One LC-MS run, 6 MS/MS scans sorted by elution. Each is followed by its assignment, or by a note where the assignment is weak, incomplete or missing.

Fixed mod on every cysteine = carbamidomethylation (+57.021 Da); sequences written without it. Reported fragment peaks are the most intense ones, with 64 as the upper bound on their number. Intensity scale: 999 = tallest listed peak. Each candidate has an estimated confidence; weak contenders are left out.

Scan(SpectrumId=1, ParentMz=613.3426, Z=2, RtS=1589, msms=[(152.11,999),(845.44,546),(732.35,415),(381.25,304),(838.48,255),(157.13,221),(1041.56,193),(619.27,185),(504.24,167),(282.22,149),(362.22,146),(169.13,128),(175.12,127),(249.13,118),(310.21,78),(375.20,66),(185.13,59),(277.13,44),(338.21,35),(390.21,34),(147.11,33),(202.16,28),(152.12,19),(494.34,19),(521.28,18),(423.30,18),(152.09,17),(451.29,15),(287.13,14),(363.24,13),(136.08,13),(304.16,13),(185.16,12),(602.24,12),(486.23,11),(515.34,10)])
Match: ALK[Crotonyl]LLDEAER - very high
Annotation: 175.12 (y1), 304.16 (y2), 375.20 (y3), 504.24 (y4), 619.27 (y5), 732.35 (y6), 845.44 (y7), 1041.56 (y8), 521.28 (y8(2+)), 185.13 (b2), 381.25 (b3), 494.34 (b4), 287.13 (y2-NH3), 486.23 (y4-H2O), 602.24 (y5-NH3), 363.24 (b3-H2O), 157.13 (a2), 282.22 (LK[Crotonyl]-CO internal), 310.21 (LK[Crotonyl] internal), 423.30 (LK[Crotonyl]L internal)

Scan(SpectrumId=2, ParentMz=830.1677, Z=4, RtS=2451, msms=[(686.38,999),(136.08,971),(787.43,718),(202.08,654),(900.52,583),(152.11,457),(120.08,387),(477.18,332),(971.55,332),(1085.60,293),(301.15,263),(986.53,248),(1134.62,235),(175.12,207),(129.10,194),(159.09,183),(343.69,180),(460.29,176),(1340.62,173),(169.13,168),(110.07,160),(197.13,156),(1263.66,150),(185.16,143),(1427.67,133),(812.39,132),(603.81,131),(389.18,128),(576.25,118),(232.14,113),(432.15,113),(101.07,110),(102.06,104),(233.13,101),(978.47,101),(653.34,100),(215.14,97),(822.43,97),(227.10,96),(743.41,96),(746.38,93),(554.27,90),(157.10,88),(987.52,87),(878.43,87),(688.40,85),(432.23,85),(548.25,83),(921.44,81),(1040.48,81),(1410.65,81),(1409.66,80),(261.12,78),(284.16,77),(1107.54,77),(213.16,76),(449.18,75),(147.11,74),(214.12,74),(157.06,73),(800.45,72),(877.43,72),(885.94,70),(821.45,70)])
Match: SNVYGK[Crotonyl]NHDTGVSPVFAGGVEYAITPEIATR - very high
Annotation: 175.12 (y1), 460.29 (y4), 686.38 (y6), 343.69 (y6(2+)), 787.43 (y7), 900.52 (y8), 971.55 (y9), 1134.62 (y10), 1263.66 (y11), 202.08 (b2), 301.15 (b3), 1340.62 (b12), 1427.67 (b13), 812.39 (b15(2+)), 921.44 (b17(2+)), 978.47 (b19(2+)), 1409.66 (b13-H2O), 129.10 (GV-CO internal), 157.10 (GV internal), 169.13 (PV-CO internal), 197.13 (PV internal), 214.12 (NV internal), 215.14 (IT internal), 227.10 (PE internal), 284.16 (VSP internal), 102.06 (imm(E)), 110.07 (imm(H)), 120.08 (imm(F)), 136.08 (imm(Y)), 1410.65 (b13-H2O isotope)

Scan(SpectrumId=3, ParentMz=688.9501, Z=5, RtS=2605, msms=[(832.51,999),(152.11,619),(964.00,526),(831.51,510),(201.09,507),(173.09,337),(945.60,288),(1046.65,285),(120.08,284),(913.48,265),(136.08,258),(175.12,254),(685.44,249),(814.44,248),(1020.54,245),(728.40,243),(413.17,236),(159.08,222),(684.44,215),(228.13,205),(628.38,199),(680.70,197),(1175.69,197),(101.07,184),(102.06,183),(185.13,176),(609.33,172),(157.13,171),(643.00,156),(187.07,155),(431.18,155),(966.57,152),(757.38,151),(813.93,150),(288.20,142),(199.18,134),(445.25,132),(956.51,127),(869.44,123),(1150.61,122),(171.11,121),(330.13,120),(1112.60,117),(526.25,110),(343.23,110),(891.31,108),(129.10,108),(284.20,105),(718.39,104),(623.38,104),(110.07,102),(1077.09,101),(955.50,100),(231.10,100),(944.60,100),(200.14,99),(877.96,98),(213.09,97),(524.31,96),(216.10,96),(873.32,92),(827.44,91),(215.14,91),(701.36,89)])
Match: DANDTGSTEVQVALLTAQINHLQGHFAEHK[Crotonyl]K - low; DANDTGSTEVQVALLTAQINHLQGHFAEHKK[Crotonyl] - low
Annotation (top candidate): 343.23 (y2), 827.44 (y6), 757.38 (y12(2+)), 813.93 (y13(2+)), 877.96 (y14(2+)), 913.48 (y15(2+)), 964.00 (y16(2+)), 643.00 (y16(3+)), 1020.54 (y17(2+)), 680.70 (y17(3+)), 1077.09 (y18(2+)), 718.39 (y18(3+)), 1112.60 (y19(2+)), 956.51 (y25(3+)), 187.07 (b2), 129.10 (y1-H2O), 869.44 (y14-NH3(2+)), 873.32 (b9-H2O), 159.08 (a2), 284.20 (VAL internal), 101.07 (imm(Q)), 102.06 (imm(E)), 110.07 (imm(H)), 120.08 (imm(F)), 814.44 (y13(2+) isotope)

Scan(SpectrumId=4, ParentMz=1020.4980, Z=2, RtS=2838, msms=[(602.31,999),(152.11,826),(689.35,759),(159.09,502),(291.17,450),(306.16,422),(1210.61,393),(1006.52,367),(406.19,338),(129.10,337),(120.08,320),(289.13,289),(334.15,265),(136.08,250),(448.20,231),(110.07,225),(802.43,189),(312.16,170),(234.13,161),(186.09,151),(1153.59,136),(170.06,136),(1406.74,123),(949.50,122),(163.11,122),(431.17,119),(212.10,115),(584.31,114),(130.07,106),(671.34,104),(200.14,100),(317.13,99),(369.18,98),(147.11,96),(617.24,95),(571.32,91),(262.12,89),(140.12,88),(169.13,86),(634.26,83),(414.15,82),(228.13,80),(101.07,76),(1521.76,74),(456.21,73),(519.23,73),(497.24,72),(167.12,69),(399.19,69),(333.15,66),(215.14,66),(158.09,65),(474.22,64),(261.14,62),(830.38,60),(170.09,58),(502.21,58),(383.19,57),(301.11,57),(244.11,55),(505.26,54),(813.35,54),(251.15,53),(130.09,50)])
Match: WFNADK[Crotonyl]GFGFISPVDGSK - very high
Annotation: 147.11 (y1), 291.17 (y3), 406.19 (y4), 505.26 (y5), 602.31 (y6), 689.35 (y7), 802.43 (y8), 949.50 (y9), 1006.52 (y10), 1153.59 (y11), 1210.61 (y12), 1406.74 (y13), 1521.76 (y14), 334.15 (b2), 448.20 (b3), 519.23 (b4), 634.26 (b5), 830.38 (b6), 129.10 (y1-H2O), 130.09 (y1-NH3), 584.31 (y6-H2O), 671.34 (y7-H2O), 431.17 (b3-NH3), 502.21 (b4-NH3), 617.24 (b5-NH3), 306.16 (a2), 158.09 (NA-CO internal), 186.09 (NA internal), 262.12 (FN internal), 301.11 (NAD internal), 312.16 (DK[Crotonyl] internal), 333.15 (FNA internal), 369.18 (DK[Crotonyl]G internal), 383.19 (ADK[Crotonyl] internal), 399.19 (SPVD internal), 456.21 (PVDGS internal), 497.24 (NADK[Crotonyl] internal), 120.08 (imm(F)), 159.09 (imm(W))

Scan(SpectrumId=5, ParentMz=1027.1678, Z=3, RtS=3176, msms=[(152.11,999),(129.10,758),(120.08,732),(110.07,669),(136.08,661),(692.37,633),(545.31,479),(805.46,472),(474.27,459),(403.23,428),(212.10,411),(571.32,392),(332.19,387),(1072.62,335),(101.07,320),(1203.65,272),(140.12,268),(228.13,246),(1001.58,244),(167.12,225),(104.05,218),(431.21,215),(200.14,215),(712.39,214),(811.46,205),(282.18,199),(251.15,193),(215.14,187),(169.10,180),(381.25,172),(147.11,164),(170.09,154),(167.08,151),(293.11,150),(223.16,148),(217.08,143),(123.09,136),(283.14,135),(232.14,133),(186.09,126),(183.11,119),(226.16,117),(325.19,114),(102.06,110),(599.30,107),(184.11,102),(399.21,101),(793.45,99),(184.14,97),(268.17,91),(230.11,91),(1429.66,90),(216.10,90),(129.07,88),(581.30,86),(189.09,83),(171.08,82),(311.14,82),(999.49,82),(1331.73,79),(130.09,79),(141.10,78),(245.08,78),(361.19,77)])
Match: LTDTPAIVSTDADEMSTQMAK[Crotonyl]LFAAAGQK - very high
Annotation: 147.11 (y1), 332.19 (y3), 403.23 (y4), 474.27 (y5), 545.31 (y6), 692.37 (y7), 805.46 (y8), 1001.58 (y9), 1072.62 (y10), 1203.65 (y11), 1331.73 (y12), 215.14 (b2), 431.21 (b4), 712.39 (b7), 811.46 (b8), 1429.66 (b14), 129.10 (y1-H2O), 130.09 (y1-NH3), 793.45 (b8-H2O), 129.07 (AG internal), 141.10 (PA-CO internal), 169.10 (PA internal), 171.08 (ST-H2O internal), 186.09 (GQ internal), 189.09 (ST internal), 212.10 (TQ-H2O internal), 217.08 (TD internal), 230.11 (TQ internal), 245.08 (DE internal), 268.17 (AK[Crotonyl] internal), 282.18 (PAI internal), 361.19 (FAAA internal), 381.25 (AK[Crotonyl]L internal), 399.21 (MAK[Crotonyl] internal), 101.07 (imm(Q)), 102.06 (imm(E)), 104.05 (imm(M)), 120.08 (imm(F))

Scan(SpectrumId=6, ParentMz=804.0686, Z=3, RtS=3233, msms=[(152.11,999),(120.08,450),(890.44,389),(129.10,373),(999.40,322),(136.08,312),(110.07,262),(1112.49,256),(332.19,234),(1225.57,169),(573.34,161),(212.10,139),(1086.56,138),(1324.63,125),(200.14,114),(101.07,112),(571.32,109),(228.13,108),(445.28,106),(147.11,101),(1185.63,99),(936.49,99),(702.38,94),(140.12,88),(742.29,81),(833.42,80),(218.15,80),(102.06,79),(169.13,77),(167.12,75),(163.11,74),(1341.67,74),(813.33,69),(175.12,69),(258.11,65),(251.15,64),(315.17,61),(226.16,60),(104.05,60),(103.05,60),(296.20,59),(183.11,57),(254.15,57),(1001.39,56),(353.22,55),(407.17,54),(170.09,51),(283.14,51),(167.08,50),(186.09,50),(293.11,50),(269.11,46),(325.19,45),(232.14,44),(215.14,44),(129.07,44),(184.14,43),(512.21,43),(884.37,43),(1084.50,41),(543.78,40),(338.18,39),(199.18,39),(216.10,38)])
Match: HMGWTEAADLIVK[Crotonyl]GMEGAINAK - very high
Annotation: 147.11 (y1), 218.15 (y2), 332.19 (y3), 445.28 (y4), 573.34 (y6), 702.38 (y7), 833.42 (y8), 890.44 (y9), 1086.56 (y10), 543.78 (y10(2+)), 1185.63 (y11), 269.11 (b2), 512.21 (b4), 742.29 (b6), 407.17 (b7(2+)), 884.37 (b8), 999.40 (b9), 1112.49 (b10), 1225.57 (b11), 1324.63 (b12), 129.10 (y1-H2O), 200.14 (y2-H2O), 315.17 (y3-NH3), 101.07 (GA-CO internal), 129.07 (GA internal), 186.09 (NA internal), 226.16 (K[Crotonyl]G-CO internal), 228.13 (IN internal), 254.15 (K[Crotonyl]G internal), 258.11 (AAD internal), 296.20 (VK[Crotonyl] internal), 353.22 (VK[Crotonyl]G internal), 102.06 (imm(E)), 104.05 (imm(M)), 110.07 (imm(H))

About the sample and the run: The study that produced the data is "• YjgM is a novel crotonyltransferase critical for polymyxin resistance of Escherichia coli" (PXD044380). The biological material was derived from Escherichia coli. Recorded for this sample: material: whole-cell protein; genotype: wild type; extract: crotonyl-lysine peptide enrichment. The protease used was trypsin. For these measurements the instrument was Q Exactive and fragmentation was done by HCD.